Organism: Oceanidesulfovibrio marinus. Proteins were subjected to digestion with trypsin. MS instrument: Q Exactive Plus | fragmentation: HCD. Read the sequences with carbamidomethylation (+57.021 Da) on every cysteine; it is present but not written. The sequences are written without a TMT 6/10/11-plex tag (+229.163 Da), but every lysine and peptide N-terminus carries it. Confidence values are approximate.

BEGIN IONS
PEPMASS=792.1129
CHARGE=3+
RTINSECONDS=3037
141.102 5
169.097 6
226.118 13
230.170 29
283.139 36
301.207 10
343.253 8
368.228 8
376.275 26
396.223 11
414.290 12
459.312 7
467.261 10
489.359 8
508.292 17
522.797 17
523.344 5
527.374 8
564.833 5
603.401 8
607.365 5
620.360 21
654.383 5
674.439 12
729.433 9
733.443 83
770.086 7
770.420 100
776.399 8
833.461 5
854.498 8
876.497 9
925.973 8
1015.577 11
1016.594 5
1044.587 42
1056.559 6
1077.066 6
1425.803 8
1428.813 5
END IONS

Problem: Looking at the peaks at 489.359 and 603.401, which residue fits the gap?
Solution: The spacing of 114.042 matches asparagine (N), whose residue mass is 114.043.

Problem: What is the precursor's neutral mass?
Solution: 2373.317 Da, found by subtracting 1.00728 from the m/z and multiplying the difference by 3.

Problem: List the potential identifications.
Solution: NYLIPQGLAMPASDANLK
Estimated confidence: very high
Other contenders: nothing close

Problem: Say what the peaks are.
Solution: {"b4": 733.443, "y8": 1044.587, "int(PQG)": 283.139, "cleaved tag": 230.170, "y1": 376.275, "b3": 620.360, "y8 2+": 522.797, "y4": 674.439, "b7": 1015.577, "int(IPQG)": 396.223, "int(PQGLA)": 467.261, "y6": 876.497, "y2": 489.359, "y3": 603.401}